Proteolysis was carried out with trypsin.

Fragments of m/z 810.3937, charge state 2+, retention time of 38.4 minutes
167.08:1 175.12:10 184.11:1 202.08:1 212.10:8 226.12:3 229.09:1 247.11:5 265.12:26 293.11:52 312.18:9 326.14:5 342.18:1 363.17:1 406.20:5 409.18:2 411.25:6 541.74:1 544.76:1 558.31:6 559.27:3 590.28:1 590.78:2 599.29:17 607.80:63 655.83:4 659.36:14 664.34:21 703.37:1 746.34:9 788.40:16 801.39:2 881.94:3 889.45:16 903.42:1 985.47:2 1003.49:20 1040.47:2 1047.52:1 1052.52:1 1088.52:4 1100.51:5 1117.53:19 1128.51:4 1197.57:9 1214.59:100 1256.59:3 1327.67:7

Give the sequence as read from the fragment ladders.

For precursor m/z 810.3937 and charge 2+: neutral mass 1618.773 Da.

Reading from the C-terminal end, the y series starts at water plus a proton (19.018):
y1 175.12: +156.10 = R
y2 312.18: +137.06 = H
y3 411.25: +99.07 = V
y4 558.31: +147.06 = F
y5 659.36: +101.05 = T
y6 788.40: +129.04 = E
y7 889.45: +101.05 = T
y8 1003.49: +114.04 = N
y9 1117.53: +114.04 = N
y10 1214.59: +97.06 = P
y11 1327.67: +113.08 = L/I
From the final y ion to the whole peptide (MH+): 292.11 = a gap that could be E + Y

b-ion series, N-terminus onward, starting at 1.007 (a proton):
b2 293.11: +292.10 = a gap that could be E + Y
b3 406.20: +113.09 = L/I

Combined: [292.10 Da]LPNNTETFVHR. These steps give only the mass of each gap. L stands for leucine or isoleucine, which have the same mass.

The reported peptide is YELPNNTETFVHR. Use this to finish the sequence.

292.10: YE, 292.106 by calculation
Peptide mass: 1618.774 Da (calculated).

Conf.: 99%
Ion assignments: 1214.59 = y10; 607.80 = y10^2; 293.11 = b2; 265.12 = a2; 664.34 = y11^2; 1003.49 = y8; 1117.53 = y9; 889.45 = y7; 788.40 = y6; 659.36 = y5; 175.12 = y1; 312.18 = y2; 1197.57 = y10-17; 212.10 = int(PN); 1327.67 = y11; 558.31 = y4; 411.25 = y3; 1100.51 = y9-17; 326.14 = int(PNN); 406.20 = b3; 655.83 = y11-17^2; 559.27 = y9^2; 985.47 = y8-18; 801.39 = precursor-18^2; 184.11 = int(PN-28); 229.09 = int(NN)